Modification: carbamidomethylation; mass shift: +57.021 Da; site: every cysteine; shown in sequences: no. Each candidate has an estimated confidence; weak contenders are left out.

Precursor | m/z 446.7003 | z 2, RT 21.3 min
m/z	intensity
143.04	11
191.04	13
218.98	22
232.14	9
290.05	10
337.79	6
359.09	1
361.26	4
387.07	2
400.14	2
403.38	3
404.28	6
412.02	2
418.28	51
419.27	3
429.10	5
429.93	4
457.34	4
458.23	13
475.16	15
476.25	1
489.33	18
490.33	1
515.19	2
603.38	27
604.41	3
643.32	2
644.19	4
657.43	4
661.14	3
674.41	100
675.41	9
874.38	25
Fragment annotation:
ion	m/z
y2 +GR	232.14
y3 +E	361.26
y4 +G	418.28
y5 +A	489.33
y6 +N	603.38
y7 +A	674.41
y7^2	337.79
y8^2 +M	403.38
b2 +SM	218.98
b3 +A	290.05
b4 +N	404.28
b5 +A	475.16
y7-17	657.43
b4-17	387.07
b5-18	457.34
b5-17	458.23
b7-18	643.32
b7-17	644.19
a2	191.04
y4 isotope	419.27
b5 isotope	476.25
y5 isotope	490.33
y6 isotope	604.41
y7 isotope	675.41
Putative peptide: SMANAGEGR
Posterior probability: 99%
Elemental formula: C33H57N13O14S | Calculated mass: 891.3869 Da | Error: -0.9 ppm | Cleavages seen: 7 of 8 | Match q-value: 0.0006 | Species: Nephila pilipes | Measured neutral mass: 891.386 Da

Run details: The biological source of the sample is Nephila pilipes. Conditions of this sample: material: dragline silk. The proteins had been digested by trypsin. The experiment used LTQ Orbitrap as its mass spectrometer. Low-resolution MS/MS; allow 0.5 m/z on fragment masses.